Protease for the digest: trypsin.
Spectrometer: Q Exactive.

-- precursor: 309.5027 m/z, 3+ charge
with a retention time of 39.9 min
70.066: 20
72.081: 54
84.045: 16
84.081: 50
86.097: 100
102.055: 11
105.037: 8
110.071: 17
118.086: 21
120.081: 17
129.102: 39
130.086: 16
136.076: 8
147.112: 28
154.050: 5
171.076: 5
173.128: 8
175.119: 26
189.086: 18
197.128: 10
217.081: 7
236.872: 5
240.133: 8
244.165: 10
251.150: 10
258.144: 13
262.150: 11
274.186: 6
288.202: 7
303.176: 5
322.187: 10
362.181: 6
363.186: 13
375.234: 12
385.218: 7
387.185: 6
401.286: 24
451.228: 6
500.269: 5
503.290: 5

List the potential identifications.
IHAELSEK
Probability: 0.99

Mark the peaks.
84.045 [immonium E-H2O], 84.081 [immonium K-NH3], 86.097 [immonium L/I], 102.055 [immonium E], 110.071 [immonium H], 129.102 [y1-H2O], 130.086 [y1-NH3], 147.112 [y1], 251.150 [b2], 258.144 [y2-H2O], 322.187 [b3], 363.186 [y3], 451.228 [b4]

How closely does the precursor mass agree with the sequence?
Referenced to the computed m/z of 309.5029, the error is -0.7 ppm.

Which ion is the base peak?
It is immonium L/I at m/z 86.097: the immonium ion of leucine or isoleucine.

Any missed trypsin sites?
There are none.